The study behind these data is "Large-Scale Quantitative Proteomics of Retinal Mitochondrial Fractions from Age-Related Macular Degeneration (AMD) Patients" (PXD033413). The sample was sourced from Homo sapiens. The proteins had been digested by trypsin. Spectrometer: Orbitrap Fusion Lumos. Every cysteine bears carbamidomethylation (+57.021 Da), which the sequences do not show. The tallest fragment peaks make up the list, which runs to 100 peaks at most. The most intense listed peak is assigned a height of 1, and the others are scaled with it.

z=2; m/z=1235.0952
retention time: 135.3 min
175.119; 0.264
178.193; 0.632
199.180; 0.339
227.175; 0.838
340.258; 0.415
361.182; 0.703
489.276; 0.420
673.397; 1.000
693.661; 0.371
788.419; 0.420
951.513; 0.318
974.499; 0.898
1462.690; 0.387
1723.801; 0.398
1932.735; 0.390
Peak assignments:
y1 175.119
y3 361.182
y4 489.276
y6 673.397
y7 788.419
y8 974.499
y14 1723.801
b2 227.175
b3 340.258
a2 199.180
Candidate: LLLAGYDDFNCNVWDALKADR [good]
Formula: C110H165N29O34S; Monoisotopic mass: 2468.1794 Da; Backbone bonds with an ion: 9 of 20; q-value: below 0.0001; Neutral mass: 2468.176 Da